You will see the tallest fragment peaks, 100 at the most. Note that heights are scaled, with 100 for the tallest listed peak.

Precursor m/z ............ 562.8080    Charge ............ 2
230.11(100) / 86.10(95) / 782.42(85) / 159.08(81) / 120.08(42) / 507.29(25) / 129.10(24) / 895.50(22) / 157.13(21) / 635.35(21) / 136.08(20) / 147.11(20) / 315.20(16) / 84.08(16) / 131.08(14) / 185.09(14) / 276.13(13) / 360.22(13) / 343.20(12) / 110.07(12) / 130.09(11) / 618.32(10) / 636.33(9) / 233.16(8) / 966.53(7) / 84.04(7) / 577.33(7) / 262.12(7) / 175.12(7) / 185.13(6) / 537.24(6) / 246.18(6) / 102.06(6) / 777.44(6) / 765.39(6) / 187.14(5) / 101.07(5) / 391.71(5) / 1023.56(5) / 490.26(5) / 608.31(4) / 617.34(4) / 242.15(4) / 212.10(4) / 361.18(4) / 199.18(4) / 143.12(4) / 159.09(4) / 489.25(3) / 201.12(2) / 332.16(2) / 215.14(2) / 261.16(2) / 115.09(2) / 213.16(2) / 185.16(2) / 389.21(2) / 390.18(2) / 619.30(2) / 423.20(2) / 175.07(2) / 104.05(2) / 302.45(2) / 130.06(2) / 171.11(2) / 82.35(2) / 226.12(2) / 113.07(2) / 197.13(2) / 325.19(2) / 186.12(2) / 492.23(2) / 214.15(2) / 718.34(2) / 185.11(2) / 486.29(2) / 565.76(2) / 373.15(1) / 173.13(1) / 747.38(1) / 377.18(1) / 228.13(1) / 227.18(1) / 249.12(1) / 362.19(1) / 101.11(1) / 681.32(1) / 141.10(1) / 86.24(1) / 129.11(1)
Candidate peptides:
#1 TGAIFQFNVK, probability 99%
Elemental formula: C53H81N13O14
Calculated monoisotopic mass: 1123.6026 Da
Precursor error: -1.0 ppm
Explained intensity: 82%
Bond coverage: 9 of 9
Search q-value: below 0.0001
From protein: Hydroxysteroid dehydrogenase-like protein 2 (100117097, A0A7M7G8R7)
Organism: Nasonia vitripennis
Observed mass: 1123.601 Da
Residues whose order the peaks leave open: none
Peaks accounted for:
ion	m/z
b3	230.11
Imm-L/I	86.10
y6	782.42
b2	159.08
Imm-F	120.08
y4	507.29
y1-H2O	129.10
y7	895.50
internal AI-CO	157.13
y5	635.35
y1	147.11
a4	315.20
Imm-K-NH3	84.08
a2	131.08
internal FQ	276.13
y3	360.22
b4	343.20
y1-NH3	130.09
b6	618.32
internal IF-CO	233.16
y8	966.53
Imm-Q-NH3	84.04
internal FN	262.12
internal AI	185.13
internal FQFN	537.24
y2	246.18
b7	765.39
Imm-Q	101.07
y6(2+)	391.71
y9	1023.56
b5	490.26
internal GAI	242.15
b3-H2O	212.10
internal FNV	361.18
internal QFNV	489.25
internal IF	261.16
internal QFN	390.18
internal FQF	423.20
b4-H2O	325.19
b7-H2O	747.38
Imm-K	101.11

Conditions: Species: Nasonia vitripennis. The proteins were cleaved with trypsin. Recorded on Q Exactive HF.